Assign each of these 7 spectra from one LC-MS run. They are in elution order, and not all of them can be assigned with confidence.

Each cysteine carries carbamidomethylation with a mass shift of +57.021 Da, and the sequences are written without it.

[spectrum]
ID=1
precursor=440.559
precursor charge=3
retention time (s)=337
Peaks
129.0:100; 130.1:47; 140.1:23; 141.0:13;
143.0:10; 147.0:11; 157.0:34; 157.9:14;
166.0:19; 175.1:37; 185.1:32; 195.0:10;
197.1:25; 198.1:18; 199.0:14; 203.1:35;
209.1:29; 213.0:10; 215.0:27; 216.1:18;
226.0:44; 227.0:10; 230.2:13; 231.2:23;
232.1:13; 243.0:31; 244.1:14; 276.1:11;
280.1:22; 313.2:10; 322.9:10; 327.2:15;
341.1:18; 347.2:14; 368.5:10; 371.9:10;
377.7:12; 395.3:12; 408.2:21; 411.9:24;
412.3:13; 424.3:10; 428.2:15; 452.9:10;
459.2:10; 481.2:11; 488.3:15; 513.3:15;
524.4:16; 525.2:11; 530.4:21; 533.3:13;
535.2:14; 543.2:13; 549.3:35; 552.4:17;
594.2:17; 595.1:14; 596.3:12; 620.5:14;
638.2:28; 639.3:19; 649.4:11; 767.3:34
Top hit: no reliable match
Neutral mass: 1318.655 Da

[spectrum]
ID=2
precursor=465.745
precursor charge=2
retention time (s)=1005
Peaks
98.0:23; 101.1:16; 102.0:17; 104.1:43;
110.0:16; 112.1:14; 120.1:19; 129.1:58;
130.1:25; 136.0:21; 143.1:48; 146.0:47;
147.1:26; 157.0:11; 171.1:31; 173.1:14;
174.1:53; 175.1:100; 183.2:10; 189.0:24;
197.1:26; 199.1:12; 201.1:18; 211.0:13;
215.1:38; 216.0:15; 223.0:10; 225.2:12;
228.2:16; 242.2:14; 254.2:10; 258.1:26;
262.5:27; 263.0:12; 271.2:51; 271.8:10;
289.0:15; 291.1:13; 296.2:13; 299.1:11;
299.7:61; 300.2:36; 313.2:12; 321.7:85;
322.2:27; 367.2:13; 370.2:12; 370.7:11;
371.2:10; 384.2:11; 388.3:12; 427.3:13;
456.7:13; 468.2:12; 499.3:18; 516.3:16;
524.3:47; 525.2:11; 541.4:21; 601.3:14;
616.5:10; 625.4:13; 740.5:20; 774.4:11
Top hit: (ac)-MDTPLRR
Confidence in the match: 60%
Also possible: none of these (confidence 40%)
Neutral mass: 929.475 Da
Matched peaks:
104.1	M immonium
146.0	a1
174.1	b1
175.1	y1
271.2	y4^2
289.0	b2
321.7	y5^2
456.7	prec-H2O^2
541.4	y4

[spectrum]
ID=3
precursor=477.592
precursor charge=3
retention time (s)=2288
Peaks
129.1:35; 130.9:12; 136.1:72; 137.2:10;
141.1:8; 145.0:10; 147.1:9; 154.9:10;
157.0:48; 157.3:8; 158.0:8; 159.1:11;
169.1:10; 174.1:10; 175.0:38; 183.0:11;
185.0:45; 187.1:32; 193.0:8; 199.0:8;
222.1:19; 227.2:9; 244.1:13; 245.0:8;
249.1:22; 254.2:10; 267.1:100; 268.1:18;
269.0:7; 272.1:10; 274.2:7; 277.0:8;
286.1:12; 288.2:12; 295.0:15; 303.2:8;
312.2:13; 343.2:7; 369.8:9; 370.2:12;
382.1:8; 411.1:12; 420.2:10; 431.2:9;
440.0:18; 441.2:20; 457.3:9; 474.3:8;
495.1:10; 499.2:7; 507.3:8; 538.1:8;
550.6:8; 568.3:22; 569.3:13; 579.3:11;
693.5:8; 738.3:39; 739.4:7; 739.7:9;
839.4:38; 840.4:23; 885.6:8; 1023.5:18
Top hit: MYIALTGLQHAGR
Confidence in the match: 85%
Also possible: none of these (confidence 15%)
Neutral mass: 1429.754 Da
Matched peaks:
136.1	Y immonium
157.0	y1-H2O
175.0	y1
267.1	a2
277.0	b2-H2O
295.0	b2
303.2	y3
370.2	y7^2
420.2	y8^2
440.0	y4
568.3	y5
738.3	y7
739.4	y7 iso1
839.4	y8
840.4	y8 iso1
1023.5	y10

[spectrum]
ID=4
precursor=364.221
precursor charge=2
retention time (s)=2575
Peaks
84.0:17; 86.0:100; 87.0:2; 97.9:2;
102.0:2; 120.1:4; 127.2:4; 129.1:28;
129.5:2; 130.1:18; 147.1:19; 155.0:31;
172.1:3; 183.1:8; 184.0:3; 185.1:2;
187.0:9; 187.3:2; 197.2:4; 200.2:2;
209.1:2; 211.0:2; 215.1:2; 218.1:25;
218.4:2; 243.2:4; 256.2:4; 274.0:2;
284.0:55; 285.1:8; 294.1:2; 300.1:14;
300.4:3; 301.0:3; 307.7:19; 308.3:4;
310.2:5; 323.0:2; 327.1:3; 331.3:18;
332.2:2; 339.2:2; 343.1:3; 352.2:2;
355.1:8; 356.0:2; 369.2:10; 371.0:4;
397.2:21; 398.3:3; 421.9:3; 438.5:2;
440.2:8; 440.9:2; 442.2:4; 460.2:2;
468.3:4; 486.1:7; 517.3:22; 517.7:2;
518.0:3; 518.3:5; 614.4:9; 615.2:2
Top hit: no peptide assigned
Neutral mass: 726.427 Da

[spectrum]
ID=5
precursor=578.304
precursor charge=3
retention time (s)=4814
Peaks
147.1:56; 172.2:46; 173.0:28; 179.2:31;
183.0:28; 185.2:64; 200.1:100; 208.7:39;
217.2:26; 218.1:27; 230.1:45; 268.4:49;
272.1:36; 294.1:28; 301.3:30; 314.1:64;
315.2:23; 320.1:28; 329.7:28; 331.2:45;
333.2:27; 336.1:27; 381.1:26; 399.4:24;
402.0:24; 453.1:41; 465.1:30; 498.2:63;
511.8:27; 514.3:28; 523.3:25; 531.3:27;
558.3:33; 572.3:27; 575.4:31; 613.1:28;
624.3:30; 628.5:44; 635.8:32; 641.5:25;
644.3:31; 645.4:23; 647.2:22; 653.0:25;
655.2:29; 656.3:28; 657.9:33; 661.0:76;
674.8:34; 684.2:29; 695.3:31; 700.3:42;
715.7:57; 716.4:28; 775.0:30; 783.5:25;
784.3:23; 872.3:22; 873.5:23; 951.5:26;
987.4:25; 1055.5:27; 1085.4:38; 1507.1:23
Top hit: not identified
Neutral mass: 1731.890 Da

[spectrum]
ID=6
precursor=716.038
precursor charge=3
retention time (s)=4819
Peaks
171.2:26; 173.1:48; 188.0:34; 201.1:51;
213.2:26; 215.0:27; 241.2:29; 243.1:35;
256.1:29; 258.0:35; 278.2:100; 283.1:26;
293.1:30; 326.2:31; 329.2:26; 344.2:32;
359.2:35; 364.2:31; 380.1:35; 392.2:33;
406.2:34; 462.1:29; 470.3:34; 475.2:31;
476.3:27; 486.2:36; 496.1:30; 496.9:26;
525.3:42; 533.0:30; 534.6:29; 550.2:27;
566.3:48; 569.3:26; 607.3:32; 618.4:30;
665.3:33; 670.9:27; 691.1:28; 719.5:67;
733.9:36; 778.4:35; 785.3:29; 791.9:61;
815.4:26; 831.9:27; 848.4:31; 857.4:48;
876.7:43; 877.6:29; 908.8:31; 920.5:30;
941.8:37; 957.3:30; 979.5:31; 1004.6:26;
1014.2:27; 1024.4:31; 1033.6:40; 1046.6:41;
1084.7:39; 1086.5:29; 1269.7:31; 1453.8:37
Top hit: unknown
Neutral mass: 2145.092 Da

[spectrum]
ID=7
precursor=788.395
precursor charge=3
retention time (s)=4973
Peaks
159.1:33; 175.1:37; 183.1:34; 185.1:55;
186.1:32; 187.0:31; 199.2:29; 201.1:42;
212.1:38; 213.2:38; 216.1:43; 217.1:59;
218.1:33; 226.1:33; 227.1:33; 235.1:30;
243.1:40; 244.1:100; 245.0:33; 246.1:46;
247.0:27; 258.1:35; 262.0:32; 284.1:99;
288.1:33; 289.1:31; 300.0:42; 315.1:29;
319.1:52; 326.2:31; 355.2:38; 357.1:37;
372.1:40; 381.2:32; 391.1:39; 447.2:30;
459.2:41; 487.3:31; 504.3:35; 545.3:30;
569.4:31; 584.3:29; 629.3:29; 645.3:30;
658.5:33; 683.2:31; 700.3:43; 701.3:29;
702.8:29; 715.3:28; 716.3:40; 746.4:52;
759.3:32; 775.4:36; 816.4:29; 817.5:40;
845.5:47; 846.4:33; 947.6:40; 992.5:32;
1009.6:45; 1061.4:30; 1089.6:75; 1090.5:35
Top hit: no peptide assigned
Neutral mass: 2362.163 Da

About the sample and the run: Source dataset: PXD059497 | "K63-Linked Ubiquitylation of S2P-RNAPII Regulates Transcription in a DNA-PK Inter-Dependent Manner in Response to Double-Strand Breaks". Taxonomy: Homo sapiens. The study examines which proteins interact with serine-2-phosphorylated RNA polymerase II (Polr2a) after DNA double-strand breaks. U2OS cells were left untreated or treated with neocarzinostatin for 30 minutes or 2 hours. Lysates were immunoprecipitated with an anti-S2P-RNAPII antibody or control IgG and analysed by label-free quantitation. Experimental condition: strain: U2OS; material: cell lysate immunoprecipitate; treatment: neocarzinostatin; time: 30 min; antibody: S2P-RNAPII; extract: immunoprecipitation, on-bead digestion. Proteolysis: trypsin. Fragmentation was carried out by HCD, with Orbitrap Fusion Lumos as the instrument. Expect fragment mass errors of up to 0.5 m/z.